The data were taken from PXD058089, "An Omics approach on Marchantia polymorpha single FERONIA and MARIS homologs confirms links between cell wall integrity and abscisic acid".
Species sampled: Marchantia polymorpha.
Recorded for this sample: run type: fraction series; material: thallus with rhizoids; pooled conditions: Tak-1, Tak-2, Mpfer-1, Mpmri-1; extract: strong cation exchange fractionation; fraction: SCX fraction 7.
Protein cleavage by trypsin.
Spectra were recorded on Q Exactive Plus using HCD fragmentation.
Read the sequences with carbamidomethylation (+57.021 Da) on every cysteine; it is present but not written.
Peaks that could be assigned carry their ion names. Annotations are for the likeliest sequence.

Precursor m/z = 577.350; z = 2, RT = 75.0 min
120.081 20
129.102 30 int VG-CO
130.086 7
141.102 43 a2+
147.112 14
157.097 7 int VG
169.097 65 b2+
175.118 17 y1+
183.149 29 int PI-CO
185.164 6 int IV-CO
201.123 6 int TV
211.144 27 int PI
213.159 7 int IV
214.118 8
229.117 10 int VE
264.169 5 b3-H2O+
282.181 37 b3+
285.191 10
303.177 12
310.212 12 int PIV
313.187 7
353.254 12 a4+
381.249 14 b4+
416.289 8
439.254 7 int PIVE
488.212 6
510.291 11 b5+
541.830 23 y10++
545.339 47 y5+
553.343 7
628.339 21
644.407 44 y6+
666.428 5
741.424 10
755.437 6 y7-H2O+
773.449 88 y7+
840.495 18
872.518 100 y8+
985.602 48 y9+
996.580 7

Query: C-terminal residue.
The residue is arginine (R).

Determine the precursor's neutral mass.
The m/z less the proton mass (1.00728), all multiplied by 2, is 1152.685 Da.

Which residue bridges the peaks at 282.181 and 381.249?
Measured gap 99.068 versus residue mass 99.068: a match to valine (V).

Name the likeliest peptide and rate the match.
APIVEVGTVLR 99%